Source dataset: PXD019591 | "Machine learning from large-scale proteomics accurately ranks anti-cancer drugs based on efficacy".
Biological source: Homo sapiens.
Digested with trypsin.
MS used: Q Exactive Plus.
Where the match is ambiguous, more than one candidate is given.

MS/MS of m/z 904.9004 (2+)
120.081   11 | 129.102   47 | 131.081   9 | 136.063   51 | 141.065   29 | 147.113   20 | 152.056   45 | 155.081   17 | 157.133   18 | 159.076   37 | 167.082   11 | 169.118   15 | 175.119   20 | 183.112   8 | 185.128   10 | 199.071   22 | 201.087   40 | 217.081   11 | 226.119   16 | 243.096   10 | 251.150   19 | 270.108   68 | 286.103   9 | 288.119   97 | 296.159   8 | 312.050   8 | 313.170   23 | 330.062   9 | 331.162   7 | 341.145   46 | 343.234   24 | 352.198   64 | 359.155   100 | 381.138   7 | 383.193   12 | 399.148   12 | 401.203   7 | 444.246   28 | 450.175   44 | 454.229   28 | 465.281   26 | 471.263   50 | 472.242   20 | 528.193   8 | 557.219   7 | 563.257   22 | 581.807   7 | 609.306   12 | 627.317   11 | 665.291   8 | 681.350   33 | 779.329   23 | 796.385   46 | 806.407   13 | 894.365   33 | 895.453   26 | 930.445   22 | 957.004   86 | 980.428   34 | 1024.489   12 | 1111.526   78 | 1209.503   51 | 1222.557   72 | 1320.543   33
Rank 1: ASEALQSEVDTDLHT[Phospho]L - very strong
Modifications: phosphorylation on T15
Calculated mass: 1807.7877 Da
Error: -0.8 ppm
Matched intensity: 60%
Bond coverage: 9 of 15
Species: Homo sapiens
Measured neutral mass: 1807.786 Da
Order not fixed by the main ion series: A1-S2, S7-V9, T11-D12, H14-L16
Labelled peaks:
ion	m/z
a2	131.081
b2-H2O	141.065
int(AL-CO)	157.133
b2	159.076
int(AL)	185.128
int(SE-H2O)	199.071
int(EA)	201.087
int(SE)	217.081
int(LH)	251.150
b3-H2O	270.108
b3	288.119
a4	331.162
b4-H2O	341.145
y3-H3PO4	352.198
b4	359.155
int(SEAL)	401.203
a5	444.246
y3	450.175
b5-H2O	454.229
y4-H3PO4	465.281
b5	472.242
y4	563.257
y6-H3PO4	681.350
y6	779.329
y7-H3PO4	796.385
y7	894.365
y8-H3PO4	895.453
y9-H3PO4	1024.489
y10-H3PO4	1111.526
y10	1209.503
y11-NH3	1320.543